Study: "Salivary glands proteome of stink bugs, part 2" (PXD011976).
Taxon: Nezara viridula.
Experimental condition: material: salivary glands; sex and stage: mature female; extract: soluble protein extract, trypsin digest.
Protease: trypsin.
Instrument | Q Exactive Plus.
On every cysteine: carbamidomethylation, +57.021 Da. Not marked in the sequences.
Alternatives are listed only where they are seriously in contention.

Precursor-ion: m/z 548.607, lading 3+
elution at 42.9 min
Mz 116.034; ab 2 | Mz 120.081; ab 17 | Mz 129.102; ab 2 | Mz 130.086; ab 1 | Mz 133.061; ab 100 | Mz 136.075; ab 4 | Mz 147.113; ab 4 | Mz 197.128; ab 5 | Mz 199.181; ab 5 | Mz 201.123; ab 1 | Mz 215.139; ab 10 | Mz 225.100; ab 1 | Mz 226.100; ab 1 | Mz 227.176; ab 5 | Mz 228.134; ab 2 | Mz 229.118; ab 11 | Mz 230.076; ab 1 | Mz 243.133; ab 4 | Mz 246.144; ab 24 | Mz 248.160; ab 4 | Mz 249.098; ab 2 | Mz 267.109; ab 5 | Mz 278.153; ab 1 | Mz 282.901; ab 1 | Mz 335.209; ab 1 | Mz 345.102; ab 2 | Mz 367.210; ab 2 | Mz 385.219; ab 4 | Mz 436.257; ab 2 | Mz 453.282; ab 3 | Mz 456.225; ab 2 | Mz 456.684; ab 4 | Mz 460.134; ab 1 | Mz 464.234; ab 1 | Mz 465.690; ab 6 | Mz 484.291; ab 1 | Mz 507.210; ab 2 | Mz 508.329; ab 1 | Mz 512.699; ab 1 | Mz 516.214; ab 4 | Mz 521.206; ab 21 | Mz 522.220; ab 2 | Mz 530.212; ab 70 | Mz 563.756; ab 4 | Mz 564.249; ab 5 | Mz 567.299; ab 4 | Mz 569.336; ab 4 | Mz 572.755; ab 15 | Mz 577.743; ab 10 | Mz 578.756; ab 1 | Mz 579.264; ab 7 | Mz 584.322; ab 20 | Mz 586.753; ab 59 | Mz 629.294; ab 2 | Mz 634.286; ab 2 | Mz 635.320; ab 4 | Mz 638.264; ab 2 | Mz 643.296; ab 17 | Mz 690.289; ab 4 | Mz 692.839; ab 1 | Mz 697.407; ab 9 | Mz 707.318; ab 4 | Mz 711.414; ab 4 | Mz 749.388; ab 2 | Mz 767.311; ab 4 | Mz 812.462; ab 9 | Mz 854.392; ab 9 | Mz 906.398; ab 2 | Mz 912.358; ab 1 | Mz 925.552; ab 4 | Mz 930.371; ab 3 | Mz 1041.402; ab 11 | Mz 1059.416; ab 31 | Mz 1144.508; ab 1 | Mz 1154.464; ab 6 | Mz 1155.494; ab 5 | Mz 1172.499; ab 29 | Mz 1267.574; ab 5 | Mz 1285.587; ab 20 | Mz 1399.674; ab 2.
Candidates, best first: {"EHSFHEYEILILN": "99%"}
PTMs: none
Intensity explained: 75%
Backbone bonds with an ion: 9 of 12
Protein's organism: Nezara viridula
Precursor neutral mass: 1642.799 Da
Stretches of unproven order: E1-H2, S3-H5
Peak identities: y1-17 116.034, Imm-F 120.081, y1 133.061, Imm-Y 136.075, internal-IL-28 199.181, internal-EI-28 215.139, internal-HS 225.100, internal-IL 227.176, y2-18 228.134, y2-17 229.118, internal-EI 243.133, y2 246.144, b2-18 249.098, b2 267.109, b7-18^2 456.684, b7^2 465.690, b8-18^2 521.206, b8^2 530.212, b9-18^2 577.743, b9^2 586.753, b10-18^2 634.286, b5 638.264, b10^2 643.296, y6-17 697.407, b6 767.311, b7-18 912.358, b7 930.371, b8-18 1041.402, b8 1059.416, a9 1144.508, b9 1172.499, b10-18 1267.574, b10 1285.587
Likely co-fragmented peptide: KPLNMILDDGGDLTNLVHTK, charge 4, m/z 549.29; its peaks: y1 147.113, y2 248.160, y3 385.219, b4 453.282, y4 484.291, b5 584.322, y6 711.414, y7 812.462, y8 925.552